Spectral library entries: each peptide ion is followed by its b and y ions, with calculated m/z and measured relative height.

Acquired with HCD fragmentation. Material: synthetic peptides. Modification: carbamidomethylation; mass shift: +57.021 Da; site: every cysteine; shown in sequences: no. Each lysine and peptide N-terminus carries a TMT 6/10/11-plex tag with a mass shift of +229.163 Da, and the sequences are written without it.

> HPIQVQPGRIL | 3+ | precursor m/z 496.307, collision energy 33
132.102 2 y1
184.118 2 b1 2+
232.645 3 b2 2+
245.186 1 y2
278.184 10 y5 2+
289.187 10 b3 2+
353.216 73 b4 2+
367.229 69 b1
401.287 1 y3
402.750 12 b5 2+
458.309 6 y4
464.282 6 b2
466.779 2 b6 2+
555.361 100 y5
577.366 40 b3
683.420 23 y6
705.424 15 b4
782.488 20 y7
804.493 9 b5
910.547 12 y8
932.552 2 b6

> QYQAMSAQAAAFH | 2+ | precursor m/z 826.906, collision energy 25
156.077 100 y1
303.145 59 y2
358.180 2 y7 2+
358.229 11 b1
374.182 27 y3
445.219 13 y4
516.257 11 y5
521.292 6 b2
644.315 3 y6
649.351 10 b3
715.352 2 y7
720.388 11 b4
802.384 5 y8
851.428 22 b5
933.425 3 y9
938.460 12 b6
1004.462 3 y10
1009.497 16 b7
1132.520 2 y11
1137.556 16 b8
1208.593 16 b9
1279.630 23 b10
1295.584 3 y12
1350.667 44 b11
1497.736 31 b12

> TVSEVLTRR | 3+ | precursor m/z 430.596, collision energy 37
175.119 58 y1
216.638 2 y3 2+
273.180 6 y4 2+
322.714 31 y5 2+
331.218 30 b1
387.235 3 y6 2+
430.286 39 b2
430.751 7 y7 2+
432.268 12 y3
480.285 10 y8 2+
517.318 46 b3
545.352 15 y4
558.335 10 b8 2+
644.420 6 y5
646.361 100 b4
745.429 24 b5
773.463 2 y6
858.513 6 b6
860.495 7 y7
959.563 4 y8

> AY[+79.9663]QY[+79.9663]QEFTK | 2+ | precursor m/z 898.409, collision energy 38
301.207 100 b1
376.276 96 y1
477.323 67 y2
544.237 50 b2
624.392 52 y3
672.296 47 b3
753.434 37 y4
881.493 23 y5
915.325 19 b4
1043.384 18 b5
1124.523 9 y6
1172.426 13 b6
1319.495 8 b7